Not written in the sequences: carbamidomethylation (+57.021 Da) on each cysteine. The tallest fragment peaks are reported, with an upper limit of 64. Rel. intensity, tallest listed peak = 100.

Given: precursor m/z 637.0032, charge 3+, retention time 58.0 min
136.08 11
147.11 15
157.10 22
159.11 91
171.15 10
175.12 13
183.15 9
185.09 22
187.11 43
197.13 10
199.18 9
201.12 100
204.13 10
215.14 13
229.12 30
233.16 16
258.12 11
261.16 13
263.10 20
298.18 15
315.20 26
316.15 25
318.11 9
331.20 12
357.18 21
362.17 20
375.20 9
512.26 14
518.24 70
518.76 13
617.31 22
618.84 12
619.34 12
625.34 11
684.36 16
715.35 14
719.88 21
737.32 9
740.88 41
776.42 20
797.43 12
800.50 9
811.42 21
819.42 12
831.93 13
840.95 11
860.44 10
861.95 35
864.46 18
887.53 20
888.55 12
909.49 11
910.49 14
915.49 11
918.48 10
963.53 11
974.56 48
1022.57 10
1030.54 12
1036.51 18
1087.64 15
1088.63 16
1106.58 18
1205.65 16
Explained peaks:
| m/z | ion |
|---|---|
| 147.11 | y(1) +K |
| 204.13 | y(2) +G |
| 518.24 | y(5) +PGC |
| 617.31 | y(6) +V |
| 740.88 | y(14)²⁺ |
| 797.43 | y(15)²⁺ +I |
| 861.95 | y(16)²⁺ +E |
| 187.11 | b(2) +SV |
| 316.15 | b(3) +E |
| 159.11 | a(2) |
Sequences that fit:
- SVEIPRPIEGVDVPGCGK, probability 90%
Explained intensity: 29%; Bonds covered: 7 of 17; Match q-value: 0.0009; Protein match: Splicing factor U2AF subunit (A0A7M7QA23); Position in protein: 393-410; Organism: Nasonia vitripennis; Neutral mass: 1907.988 Da; Order not shown by the fragments: S1-V2, P5-D12, P14-C16

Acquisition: Sample organism: Nasonia vitripennis. Protein cleavage by trypsin. The mass spectrometer used for acquisition was Q Exactive HF.